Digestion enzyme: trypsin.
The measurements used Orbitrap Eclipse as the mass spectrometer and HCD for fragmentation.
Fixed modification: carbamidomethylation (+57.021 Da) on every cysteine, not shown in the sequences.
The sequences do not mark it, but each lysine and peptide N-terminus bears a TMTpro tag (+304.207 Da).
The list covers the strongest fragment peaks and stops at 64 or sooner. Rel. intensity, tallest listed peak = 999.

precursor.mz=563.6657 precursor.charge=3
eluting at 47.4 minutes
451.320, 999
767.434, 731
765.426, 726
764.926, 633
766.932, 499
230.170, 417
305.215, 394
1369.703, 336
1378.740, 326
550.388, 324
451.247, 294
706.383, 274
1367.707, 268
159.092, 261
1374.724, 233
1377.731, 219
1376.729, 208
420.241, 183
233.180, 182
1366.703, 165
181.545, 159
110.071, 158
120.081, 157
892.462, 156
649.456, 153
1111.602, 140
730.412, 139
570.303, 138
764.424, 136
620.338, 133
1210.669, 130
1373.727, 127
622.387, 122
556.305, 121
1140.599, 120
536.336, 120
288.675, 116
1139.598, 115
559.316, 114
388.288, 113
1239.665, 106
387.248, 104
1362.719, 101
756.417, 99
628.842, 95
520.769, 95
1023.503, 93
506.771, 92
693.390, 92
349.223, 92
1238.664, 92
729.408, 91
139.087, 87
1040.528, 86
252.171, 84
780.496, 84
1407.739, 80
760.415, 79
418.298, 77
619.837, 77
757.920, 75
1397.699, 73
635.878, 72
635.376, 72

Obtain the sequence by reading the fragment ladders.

Precursor m/z 563.6657 at 3+ works out to 1687.975 Da neutral mass.

Beginning at water plus a proton (19.018), read the y ions from the C-terminus:
y1 451.320: +432.302 = K(+304.21)
y2 550.388: +99.068 = V
y3 649.456: +99.068 = V
y4 780.496: +131.040 = M
Taking the last y ion from MH+ leaves 908.49 = a gap (residues unknown)

b ladder (N-terminus first), start = proton (1.007):
b1 420.241: +419.234 = D with the terminal +304.21
b(n) 1040.528: +620.287 = a gap (residues unknown)
b(n) 1139.598: +99.070 = V
b(n) 1238.664: +99.066 = V
Going from the last b ion to the whole peptide (MH+ minus water): 432.31 = K(+304.21)

Across the two ladders, b 420.241 to the complement of y 780.496: 489.25 = a gap (residues unknown)

So far the sequence reads D<489.25>MVVK, with masses in place of the unread parts.

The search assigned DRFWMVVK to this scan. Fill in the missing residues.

489.25 = RFW (calculated 489.249)
The whole peptide comes to 1687.973 Da, against 1687.975 measured.

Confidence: confident
Marked peaks: 451.320 -> y1+, 550.388 -> y2+, 649.456 -> y3+, 780.496 -> y4+, 635.376 -> y7++, 420.241 -> b1+, 288.675 -> b2++, 1040.528 -> b5+, 520.769 -> b5++, 1139.598 -> b6+, 570.303 -> b6++, 1238.664 -> b7+, 619.837 -> b7++, 559.316 -> b2-NH3+, 706.383 -> b3-NH3+, 892.462 -> b4-NH3+, 1023.503 -> b5-NH3+, 1111.602 -> a6+, 1210.669 -> a7+, 120.081 -> Imm-F, 159.092 -> Imm-W, 305.215 -> whole tag, 635.878 -> y7++ iso1, 1140.599 -> b6+ iso1, 1239.665 -> b7+ iso1